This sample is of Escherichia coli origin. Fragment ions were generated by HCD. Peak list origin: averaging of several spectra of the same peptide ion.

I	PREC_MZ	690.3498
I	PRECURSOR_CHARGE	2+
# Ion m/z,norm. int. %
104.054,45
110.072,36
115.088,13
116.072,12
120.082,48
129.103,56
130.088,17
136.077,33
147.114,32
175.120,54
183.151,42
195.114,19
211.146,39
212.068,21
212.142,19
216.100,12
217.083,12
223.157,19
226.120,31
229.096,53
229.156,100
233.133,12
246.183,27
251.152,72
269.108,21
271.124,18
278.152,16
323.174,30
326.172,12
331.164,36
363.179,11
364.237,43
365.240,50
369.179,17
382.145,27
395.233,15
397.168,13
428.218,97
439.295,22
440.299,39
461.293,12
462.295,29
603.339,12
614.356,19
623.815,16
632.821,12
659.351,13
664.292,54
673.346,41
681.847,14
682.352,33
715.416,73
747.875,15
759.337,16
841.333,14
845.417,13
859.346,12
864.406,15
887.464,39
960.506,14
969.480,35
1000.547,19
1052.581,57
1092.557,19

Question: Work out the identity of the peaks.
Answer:
y(1)+ +R: 175.120
y(5)+: 603.339
y(9)+: 1092.557
b(5)+: 664.292
b(7)+ +LS: 864.406
y(8)-H2O+: 960.506
b(2)-NH3+: 271.124
p-NH3++: 681.847
imm(M): 104.054
imm(F): 120.082

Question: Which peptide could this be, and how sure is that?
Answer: MRNFDLSPLMR
Probability correct: 0.99
Competing matches: n/a

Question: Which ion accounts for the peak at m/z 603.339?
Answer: The peak at m/z 603.339 belongs to y(5)+, i.e. the last 5 residues (SPLMR), charge 1+.

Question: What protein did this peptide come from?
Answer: Small heat shock protein IbpB (ibpB, P0C058), residues 1 to 11.

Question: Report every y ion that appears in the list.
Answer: y1, y5 and y9.

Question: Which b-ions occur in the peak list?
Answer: b5 and b7.